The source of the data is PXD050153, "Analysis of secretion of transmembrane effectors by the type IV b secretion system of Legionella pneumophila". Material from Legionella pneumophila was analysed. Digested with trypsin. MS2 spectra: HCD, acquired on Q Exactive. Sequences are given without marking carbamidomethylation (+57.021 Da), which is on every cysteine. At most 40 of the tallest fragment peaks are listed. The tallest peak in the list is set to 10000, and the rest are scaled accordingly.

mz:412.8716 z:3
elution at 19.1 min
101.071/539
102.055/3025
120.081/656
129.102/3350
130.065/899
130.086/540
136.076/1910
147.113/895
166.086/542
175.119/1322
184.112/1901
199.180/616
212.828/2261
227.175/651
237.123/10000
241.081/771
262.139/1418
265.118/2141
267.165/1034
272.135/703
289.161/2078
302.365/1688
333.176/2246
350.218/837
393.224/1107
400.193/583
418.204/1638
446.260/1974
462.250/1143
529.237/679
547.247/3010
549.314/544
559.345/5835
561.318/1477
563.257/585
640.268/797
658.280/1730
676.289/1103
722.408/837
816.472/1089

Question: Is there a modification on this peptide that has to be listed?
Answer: No.

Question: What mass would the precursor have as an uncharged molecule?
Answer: The m/z less the proton mass (1.00728), all multiplied by 3, is 1235.593 Da.

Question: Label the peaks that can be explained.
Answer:
m/z 175.12: y1+
m/z 289.16: y2+
m/z 418.20: y3+
m/z 547.25: y4+
m/z 676.29: y5+
m/z 462.25: b3+
m/z 561.32: b4+
m/z 272.14: y2-NH3+
m/z 400.19: y3-H2O+
m/z 529.24: y4-H2O+
m/z 658.28: y5-H2O+
m/z 102.06: immonium E
m/z 120.08: immonium F

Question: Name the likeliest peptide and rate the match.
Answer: KFWVEEENR, probability 99%

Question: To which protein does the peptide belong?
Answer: Large ribosomal subunit protein bL28 (rpmB, Q5ZY93), residues 37 to 45.